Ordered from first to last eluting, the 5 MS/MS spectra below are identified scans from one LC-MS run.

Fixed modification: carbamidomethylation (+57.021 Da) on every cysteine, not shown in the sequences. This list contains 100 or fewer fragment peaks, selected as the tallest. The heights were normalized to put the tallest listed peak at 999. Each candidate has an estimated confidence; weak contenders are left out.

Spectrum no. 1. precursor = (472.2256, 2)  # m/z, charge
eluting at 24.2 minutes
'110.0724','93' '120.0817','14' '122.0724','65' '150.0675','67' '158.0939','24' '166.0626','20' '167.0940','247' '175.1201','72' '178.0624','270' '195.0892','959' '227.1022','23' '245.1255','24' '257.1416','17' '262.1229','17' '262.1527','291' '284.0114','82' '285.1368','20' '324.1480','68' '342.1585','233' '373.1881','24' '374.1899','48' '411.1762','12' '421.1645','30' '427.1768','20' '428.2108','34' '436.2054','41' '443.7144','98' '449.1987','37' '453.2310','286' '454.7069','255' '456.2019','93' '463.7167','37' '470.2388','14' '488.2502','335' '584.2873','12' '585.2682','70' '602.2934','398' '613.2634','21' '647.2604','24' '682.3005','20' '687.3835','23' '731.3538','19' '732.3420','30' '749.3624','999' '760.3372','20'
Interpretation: GHFNPESR 0.99
Theoretical neutral mass: 942.4308 Da
Precursor mass error: +6.2 ppm
Observed mass: 942.437 Da
Fragment assignments: 110.0724 is immonium H, 120.0817 is immonium F, 158.0939 is y1-17, 167.0940 is a2, 175.1201 is y1, 195.0892 is b2, 227.1022 is int. PE, 245.1255 is y2-17, 257.1416 is int. HF-28, 262.1229 is int. FN, 262.1527 is y2, 285.1368 is int. HF, 324.1480 is b3-18, 342.1585 is b3, 373.1881 is y3-18, 443.7144 is y7(2+), 456.2019 is b4, 463.7167 is prec-17(2+), 470.2388 is y4-18, 488.2502 is y4, 584.2873 is y5-18, 585.2682 is y5-17, 602.2934 is y5, 682.3005 is b6, 731.3538 is y6-18, 732.3420 is y6-17, 749.3624 is y6

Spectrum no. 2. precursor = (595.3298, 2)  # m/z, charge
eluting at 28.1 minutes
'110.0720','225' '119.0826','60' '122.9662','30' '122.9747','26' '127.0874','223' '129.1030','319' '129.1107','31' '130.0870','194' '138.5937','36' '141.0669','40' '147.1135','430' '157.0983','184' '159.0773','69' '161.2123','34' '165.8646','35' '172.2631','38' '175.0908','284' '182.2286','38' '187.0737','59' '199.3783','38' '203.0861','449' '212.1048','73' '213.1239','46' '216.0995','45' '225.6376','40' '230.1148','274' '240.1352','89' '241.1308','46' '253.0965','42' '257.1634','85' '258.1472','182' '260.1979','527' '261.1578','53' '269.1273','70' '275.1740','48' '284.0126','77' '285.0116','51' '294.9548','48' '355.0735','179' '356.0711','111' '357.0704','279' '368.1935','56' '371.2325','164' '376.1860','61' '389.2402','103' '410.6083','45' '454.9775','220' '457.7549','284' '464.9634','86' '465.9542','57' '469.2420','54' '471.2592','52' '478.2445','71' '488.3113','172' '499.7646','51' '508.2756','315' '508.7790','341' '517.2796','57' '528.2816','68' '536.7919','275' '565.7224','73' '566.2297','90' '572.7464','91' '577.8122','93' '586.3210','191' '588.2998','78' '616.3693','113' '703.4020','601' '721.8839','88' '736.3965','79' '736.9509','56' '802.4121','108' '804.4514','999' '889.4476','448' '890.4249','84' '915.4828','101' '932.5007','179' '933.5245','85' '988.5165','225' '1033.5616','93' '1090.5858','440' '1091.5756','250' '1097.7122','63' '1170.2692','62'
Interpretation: VGTQTSQVEIK 0.99
Theoretical neutral mass: 1188.6350 Da
Precursor mass error: +8.4 ppm
Observed mass: 1188.645 Da
Fragment assignments: 129.1030 is a2, 130.0870 is y1-17, 141.0669 is int. GT-18, 147.1135 is y1, 157.0983 is b2, 159.0773 is int. GT, 212.1048 is int. TQ-18, 216.0995 is int. SQ, 230.1148 is int. TQ, 240.1352 is b3-18, 258.1472 is b3, 260.1979 is y2, 368.1935 is b4-18, 371.2325 is y3-18, 389.2402 is y3, 457.7549 is y8-18(2+), 469.2420 is b5-18, 488.3113 is y4, 508.2756 is y9-18(2+), 508.7790 is y9-18(2+) M+1, 517.2796 is y9(2+), 536.7919 is y10-18(2+), 586.3210 is prec-18(2+), 616.3693 is y5, 703.4020 is y6, 804.4514 is y7, 915.4828 is y8-17, 932.5007 is y8, 1033.5616 is y9, 1090.5858 is y10

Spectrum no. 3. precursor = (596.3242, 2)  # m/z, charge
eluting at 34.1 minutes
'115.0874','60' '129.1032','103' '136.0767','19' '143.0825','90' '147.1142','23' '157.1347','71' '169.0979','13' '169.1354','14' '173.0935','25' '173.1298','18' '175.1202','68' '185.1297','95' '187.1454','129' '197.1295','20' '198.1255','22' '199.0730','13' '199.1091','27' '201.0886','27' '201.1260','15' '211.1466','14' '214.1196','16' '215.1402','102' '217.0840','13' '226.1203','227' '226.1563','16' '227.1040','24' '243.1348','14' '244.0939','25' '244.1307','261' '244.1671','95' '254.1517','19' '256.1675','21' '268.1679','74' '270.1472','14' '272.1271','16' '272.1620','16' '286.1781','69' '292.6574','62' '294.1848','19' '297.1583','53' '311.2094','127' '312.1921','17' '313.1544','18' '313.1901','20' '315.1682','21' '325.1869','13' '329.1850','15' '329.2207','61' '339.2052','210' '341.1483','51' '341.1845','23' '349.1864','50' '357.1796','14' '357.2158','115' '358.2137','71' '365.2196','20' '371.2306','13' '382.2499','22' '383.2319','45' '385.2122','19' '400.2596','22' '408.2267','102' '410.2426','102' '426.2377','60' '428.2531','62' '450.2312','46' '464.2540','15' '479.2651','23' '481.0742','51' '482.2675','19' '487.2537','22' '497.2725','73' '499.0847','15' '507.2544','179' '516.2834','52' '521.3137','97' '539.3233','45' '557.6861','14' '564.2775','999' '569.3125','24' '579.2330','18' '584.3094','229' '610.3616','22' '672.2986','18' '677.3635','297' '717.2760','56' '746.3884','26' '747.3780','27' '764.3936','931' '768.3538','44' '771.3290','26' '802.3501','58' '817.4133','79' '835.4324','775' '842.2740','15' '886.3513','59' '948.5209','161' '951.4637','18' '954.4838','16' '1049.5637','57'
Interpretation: AATLASLGGTSSR 0.99
Theoretical neutral mass: 1190.6255 Da
Precursor mass error: +7.0 ppm
Observed mass: 1190.634 Da
Fragment assignments: 115.0874 is a2, 143.0825 is b2, 157.1347 is int. LA-28, 173.0935 is int. AT, 173.1298 is int. SL-28, 175.1202 is y1, 185.1297 is int. LA, 187.1454 is int. TL-28, 197.1295 is int. TL-18, 201.1260 is int. SL, 215.1402 is int. TL, 226.1203 is b3-18, 244.1307 is b3, 254.1517 is int. LAS-18, 268.1679 is int. ATL-18, 272.1620 is int. LAS, 286.1781 is int. ATL, 315.1682 is int. SLGG, 329.1850 is int. ASLG, 329.2207 is a4, 339.2052 is b4-18, 349.1864 is y3, 357.2158 is b4, 400.2596 is a5, 410.2426 is b5-18, 428.2531 is b5, 450.2312 is y4, 497.2725 is b6-18, 507.2544 is y5, 516.2834 is y11-18(2+), 564.2775 is y6, 610.3616 is b7-18, 677.3635 is y7, 746.3884 is y8-18, 764.3936 is y8, 835.4324 is y9, 948.5209 is y10, 1049.5637 is y11

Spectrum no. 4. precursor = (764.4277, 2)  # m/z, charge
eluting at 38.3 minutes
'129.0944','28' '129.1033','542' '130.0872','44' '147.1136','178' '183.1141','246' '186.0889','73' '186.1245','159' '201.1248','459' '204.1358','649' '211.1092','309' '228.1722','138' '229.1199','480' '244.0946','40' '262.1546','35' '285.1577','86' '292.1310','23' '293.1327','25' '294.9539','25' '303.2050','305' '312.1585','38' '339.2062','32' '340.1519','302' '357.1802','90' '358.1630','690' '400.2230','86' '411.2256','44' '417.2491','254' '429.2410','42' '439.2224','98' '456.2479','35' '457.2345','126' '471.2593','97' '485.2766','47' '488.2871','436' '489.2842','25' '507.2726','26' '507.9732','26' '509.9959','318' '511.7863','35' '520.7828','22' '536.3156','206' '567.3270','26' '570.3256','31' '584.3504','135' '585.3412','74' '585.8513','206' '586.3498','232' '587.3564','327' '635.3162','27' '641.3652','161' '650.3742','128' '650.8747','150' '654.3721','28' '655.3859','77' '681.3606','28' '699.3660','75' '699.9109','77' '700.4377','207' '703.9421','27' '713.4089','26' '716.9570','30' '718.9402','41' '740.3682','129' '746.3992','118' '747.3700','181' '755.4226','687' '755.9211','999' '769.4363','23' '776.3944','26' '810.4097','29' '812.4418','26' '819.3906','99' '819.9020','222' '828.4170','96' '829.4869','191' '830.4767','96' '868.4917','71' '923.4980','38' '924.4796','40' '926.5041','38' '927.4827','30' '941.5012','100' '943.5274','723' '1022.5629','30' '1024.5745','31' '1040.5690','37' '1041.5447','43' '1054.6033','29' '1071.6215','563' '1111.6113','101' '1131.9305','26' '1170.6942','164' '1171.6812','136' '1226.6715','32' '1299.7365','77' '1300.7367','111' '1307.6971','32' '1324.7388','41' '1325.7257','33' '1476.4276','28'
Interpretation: EVEVKNEIVANVGK 0.99
Theoretical neutral mass: 1526.8304 Da
Precursor mass error: +6.8 ppm
Observed mass: 1526.841 Da
Fragment assignments: 129.1033 is y1-18, 130.0872 is y1-17, 147.1136 is y1, 186.0889 is int. AN, 186.1245 is y2-18, 201.1248 is a2, 204.1358 is y2, 211.1092 is b2-18, 228.1722 is int. VK, 229.1199 is b2, 244.0946 is int. NE, 285.1577 is int. VAN, 303.2050 is y3, 340.1519 is b3-18, 357.1802 is int. NEI, 358.1630 is b3, 400.2230 is y4-17, 417.2491 is y4, 429.2410 is a4, 439.2224 is b4-18, 456.2479 is int. NEIV, 457.2345 is b4, 471.2593 is b8(2+), 485.2766 is int. KNEI, 488.2871 is y5, 511.7863 is b9-18(2+), 520.7828 is b9(2+), 536.3156 is y10(2+), 570.3256 is y6-17, 585.8513 is y11(2+), 586.3498 is y11(2+) M+1, 587.3564 is y6, 641.3652 is y12-18(2+), 650.3742 is y12(2+), 650.8747 is y12(2+) M+1, 681.3606 is b6-18, 699.3660 is b6, 699.9109 is y13(2+), 700.4377 is y7, 755.4226 is prec-18(2+), 755.9211 is prec-17(2+), 810.4097 is b7-18, 828.4170 is b7, 829.4869 is y8, 923.4980 is b8-18, 924.4796 is b8-17, 926.5041 is y9-17, 941.5012 is b8, 943.5274 is y9, 1022.5629 is b9-18, 1040.5690 is b9, 1054.6033 is y10-17, 1071.6215 is y10, 1111.6113 is b10, 1170.6942 is y11, 1299.7365 is y12, 1300.7367 is y12 M+1, 1307.6971 is b12-17

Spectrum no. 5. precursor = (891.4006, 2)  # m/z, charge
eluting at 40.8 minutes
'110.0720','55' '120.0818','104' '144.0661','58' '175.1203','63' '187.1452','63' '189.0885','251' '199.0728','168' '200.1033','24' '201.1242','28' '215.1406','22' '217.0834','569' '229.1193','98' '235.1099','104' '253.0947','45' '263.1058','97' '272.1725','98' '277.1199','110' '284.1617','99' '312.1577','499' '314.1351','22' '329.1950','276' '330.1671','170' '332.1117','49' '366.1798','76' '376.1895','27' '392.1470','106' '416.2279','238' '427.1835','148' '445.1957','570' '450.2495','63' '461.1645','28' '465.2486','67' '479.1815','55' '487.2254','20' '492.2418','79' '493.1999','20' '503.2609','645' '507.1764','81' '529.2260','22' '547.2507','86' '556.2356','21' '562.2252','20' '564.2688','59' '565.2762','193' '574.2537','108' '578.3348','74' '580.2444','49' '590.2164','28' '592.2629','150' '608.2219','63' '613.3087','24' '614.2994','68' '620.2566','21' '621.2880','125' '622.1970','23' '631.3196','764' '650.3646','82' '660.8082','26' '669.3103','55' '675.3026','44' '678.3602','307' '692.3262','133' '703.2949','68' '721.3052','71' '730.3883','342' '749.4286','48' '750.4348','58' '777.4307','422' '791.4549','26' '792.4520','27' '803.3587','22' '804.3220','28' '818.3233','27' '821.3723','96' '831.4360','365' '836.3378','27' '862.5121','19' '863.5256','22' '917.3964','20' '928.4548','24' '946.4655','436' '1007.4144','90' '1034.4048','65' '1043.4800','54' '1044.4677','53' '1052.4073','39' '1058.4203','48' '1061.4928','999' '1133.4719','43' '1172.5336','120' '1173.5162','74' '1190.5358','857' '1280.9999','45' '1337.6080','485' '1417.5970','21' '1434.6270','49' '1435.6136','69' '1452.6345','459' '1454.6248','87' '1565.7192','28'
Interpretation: DTLDFEDDTVQSSGPR 0.99
Theoretical neutral mass: 1780.7752 Da
Precursor mass error: +6.4 ppm
Observed mass: 1780.787 Da
Fragment assignments: 120.0818 is immonium F, 175.1203 is y1, 187.1452 is int. TL-28, 189.0885 is a2, 199.0728 is b2-18, 201.1242 is int. TV, 215.1406 is int. TL, 217.0834 is b2, 229.1193 is int. LD, 235.1099 is int. DF-28, 263.1058 is int. DF, 272.1725 is y2, 277.1199 is int. FE, 312.1577 is b3-18, 329.1950 is y3, 330.1671 is b3, 332.1117 is int. DDT, 376.1895 is int. LDF, 392.1470 is int. DFE, 416.2279 is y4, 427.1835 is b4-18, 445.1957 is b4, 503.2609 is y5, 507.1764 is int. DFED, 564.2688 is a5, 574.2537 is b5-18, 592.2629 is b5, 613.3087 is y6-18, 614.2994 is y6-17, 631.3196 is y6, 669.3103 is y12(2+), 703.2949 is b6-18, 721.3052 is b6, 730.3883 is y7, 818.3233 is b7-18, 831.4360 is y8, 836.3378 is b7, 928.4548 is y9-18, 946.4655 is y9, 1034.4048 is b9-18, 1043.4800 is y10-18, 1044.4677 is y10-17, 1052.4073 is b9, 1061.4928 is y10, 1133.4719 is b10-18, 1172.5336 is y11-18, 1173.5162 is y11-17, 1190.5358 is y11, 1337.6080 is y12, 1434.6270 is y13-18, 1452.6345 is y13, 1565.7192 is y14

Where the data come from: Sampled organism(s): Homo sapiens. Fragmented using HCD.